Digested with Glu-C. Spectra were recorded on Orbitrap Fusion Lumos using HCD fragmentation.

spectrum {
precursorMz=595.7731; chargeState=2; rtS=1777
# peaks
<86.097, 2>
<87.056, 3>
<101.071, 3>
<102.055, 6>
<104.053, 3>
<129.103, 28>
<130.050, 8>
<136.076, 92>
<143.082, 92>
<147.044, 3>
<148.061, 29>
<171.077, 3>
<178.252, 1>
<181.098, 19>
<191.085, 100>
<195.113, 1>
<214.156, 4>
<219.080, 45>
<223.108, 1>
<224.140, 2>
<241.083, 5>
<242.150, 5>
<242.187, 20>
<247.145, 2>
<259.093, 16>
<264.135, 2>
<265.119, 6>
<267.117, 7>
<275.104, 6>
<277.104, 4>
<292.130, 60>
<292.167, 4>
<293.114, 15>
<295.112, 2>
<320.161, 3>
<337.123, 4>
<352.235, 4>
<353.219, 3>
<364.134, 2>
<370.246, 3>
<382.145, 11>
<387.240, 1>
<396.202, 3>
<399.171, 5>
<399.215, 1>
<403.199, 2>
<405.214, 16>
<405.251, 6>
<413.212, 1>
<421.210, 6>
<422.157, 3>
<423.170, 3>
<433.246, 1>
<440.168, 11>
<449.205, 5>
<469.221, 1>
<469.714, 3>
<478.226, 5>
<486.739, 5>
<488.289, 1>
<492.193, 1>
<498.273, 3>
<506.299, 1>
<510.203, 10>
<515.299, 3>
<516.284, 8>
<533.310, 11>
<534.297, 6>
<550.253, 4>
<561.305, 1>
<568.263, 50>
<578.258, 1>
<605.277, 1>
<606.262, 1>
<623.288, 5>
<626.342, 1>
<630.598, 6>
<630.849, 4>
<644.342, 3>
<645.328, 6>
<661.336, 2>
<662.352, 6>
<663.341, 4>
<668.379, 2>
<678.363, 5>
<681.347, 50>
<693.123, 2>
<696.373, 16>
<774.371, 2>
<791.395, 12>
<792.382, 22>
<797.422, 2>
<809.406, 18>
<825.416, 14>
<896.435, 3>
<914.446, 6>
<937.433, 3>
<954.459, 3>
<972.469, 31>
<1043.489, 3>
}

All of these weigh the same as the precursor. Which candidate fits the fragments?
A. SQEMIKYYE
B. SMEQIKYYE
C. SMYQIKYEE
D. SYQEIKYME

C, which is SMYQIKYEE. Tally of matched b and y ions: 2 for A, 5 for B, 14 for C and 2 for D.

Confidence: very strong, 99%
Identified fragments: y1 = 148.06, y2 = 277.10, y3 = 440.17, y4 = 568.26, y5 = 681.35, y6 = 809.41, y7 = 972.47, y7^2+ = 486.74, b2 = 219.08, b3 = 382.15, b4 = 510.20, b5 = 623.29, b7 = 914.45, b8 = 1043.49, y1-H2O = 130.05, y2-H2O = 259.09, y3-H2O = 422.16, y4-H2O = 550.25, y5-H2O = 663.34, y6-H2O = 791.40, y6-NH3 = 792.38, y6-H2O^2+ = 396.20, y7-H2O = 954.46, y7-NH3^2+ = 478.23, b3-H2O = 364.13, b4-H2O = 492.19, b5-H2O = 605.28, b5-NH3 = 606.26, b7-H2O = 896.44, a2 = 191.09, internal-QI-CO = 214.16, internal-QI = 242.15, internal-IK = 242.19, internal-YQ-CO = 264.14, internal-YE-CO = 265.12, internal-MY-CO = 267.12, internal-YE-H2O = 275.10, internal-YQ = 292.13, internal-KY = 292.17, internal-YE = 293.11, internal-MY = 295.11, internal-QIK = 370.25, internal-KYE-H2O = 403.20, internal-YQI = 405.21, internal-IKY = 405.25, internal-KYE = 421.21, internal-MYQ = 423.17, internal-YQIK = 533.31, internal-IKYE = 534.30, immonium L/I = 86.10, immonium Q = 101.07, immonium E = 102.06, immonium M = 104.05, immonium Y = 136.08